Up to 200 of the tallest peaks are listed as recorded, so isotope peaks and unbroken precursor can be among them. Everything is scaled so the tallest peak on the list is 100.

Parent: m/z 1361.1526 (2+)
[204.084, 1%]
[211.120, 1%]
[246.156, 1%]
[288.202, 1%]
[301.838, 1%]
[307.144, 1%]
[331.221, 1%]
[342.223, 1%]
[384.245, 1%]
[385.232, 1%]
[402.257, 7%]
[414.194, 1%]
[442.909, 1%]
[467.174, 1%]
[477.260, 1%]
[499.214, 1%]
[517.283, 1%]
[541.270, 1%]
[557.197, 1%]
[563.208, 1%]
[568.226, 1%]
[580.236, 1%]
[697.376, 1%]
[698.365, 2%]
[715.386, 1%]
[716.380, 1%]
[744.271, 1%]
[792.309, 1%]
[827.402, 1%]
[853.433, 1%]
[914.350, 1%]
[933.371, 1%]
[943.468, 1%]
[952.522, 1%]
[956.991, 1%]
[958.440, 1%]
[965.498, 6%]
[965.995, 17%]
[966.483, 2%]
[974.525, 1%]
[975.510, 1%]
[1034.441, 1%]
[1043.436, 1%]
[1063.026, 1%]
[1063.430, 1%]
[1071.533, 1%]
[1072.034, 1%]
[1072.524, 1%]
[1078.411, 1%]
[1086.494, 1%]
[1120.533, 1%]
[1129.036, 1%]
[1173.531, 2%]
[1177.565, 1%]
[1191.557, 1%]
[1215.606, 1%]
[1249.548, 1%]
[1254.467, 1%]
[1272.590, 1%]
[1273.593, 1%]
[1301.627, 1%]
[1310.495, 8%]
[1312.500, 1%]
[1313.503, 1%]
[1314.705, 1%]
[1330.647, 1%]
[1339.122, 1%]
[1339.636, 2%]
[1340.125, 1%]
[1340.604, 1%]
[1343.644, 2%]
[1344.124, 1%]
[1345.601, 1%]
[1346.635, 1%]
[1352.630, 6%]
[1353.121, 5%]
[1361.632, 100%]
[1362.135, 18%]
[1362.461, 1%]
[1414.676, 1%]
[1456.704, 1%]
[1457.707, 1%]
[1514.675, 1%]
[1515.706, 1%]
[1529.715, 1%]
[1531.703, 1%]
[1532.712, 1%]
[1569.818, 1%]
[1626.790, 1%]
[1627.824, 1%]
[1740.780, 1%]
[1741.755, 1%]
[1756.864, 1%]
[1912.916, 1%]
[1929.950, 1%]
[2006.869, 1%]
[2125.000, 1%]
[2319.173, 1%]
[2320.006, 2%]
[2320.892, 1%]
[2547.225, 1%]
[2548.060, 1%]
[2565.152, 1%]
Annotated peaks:
331.221  y2 +RR
402.257  y3 +A
517.283  y4 +D
715.386  y6 +PT
1929.950  y18
965.498  y18(2+)
1071.533  y20(2+) +PD
580.236  b5
792.309  b7 +PD
2320.006  b22
2547.225  b24 +AR
384.245  y3-H2O
385.232  y3-NH3
697.376  y6-H2O
698.365  y6-NH3
827.402  y7-NH3
958.440  y8-NH3
1086.494  y9-NH3
1173.531  y10-NH3
1272.590  y11-NH3
1456.704  y13-NH3
1569.818  y14-NH3
1912.916  y18-NH3
956.991  y18-NH3(2+)
2125.000  y20-NH3
1063.026  y20-NH3(2+)
563.208  b5-NH3
933.371  b9-NH3
1343.644  b13-H2O
1414.676  b14-H2O
1352.630  precursor-NH3(2+)
499.214  int(PDGTQ)
541.270  int(PTDAR)
1273.593  y11-NH3 13C
1353.121  precursor-NH3(2+) 13C
1457.707  y13-NH3 13C
Best match: STYNNPDGTQGLLAVSQMEPTDARR (confidence 0.60)
Measured neutral mass: 2720.291 Da

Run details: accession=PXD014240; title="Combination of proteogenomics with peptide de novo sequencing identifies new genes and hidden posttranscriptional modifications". Taxonomy: Sordaria macrospora. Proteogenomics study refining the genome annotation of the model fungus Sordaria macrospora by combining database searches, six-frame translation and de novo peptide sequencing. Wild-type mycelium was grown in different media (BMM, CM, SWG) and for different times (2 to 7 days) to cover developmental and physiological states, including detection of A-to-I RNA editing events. Conditions of this sample: strain: R19027 (wild type); genotype: wild type; genome: PRJNA391581; material: mycelium; time: 7 days; medium: BMM liquid medium; method: trypsin digestion, pH 8. The proteins underwent trypsin digestion.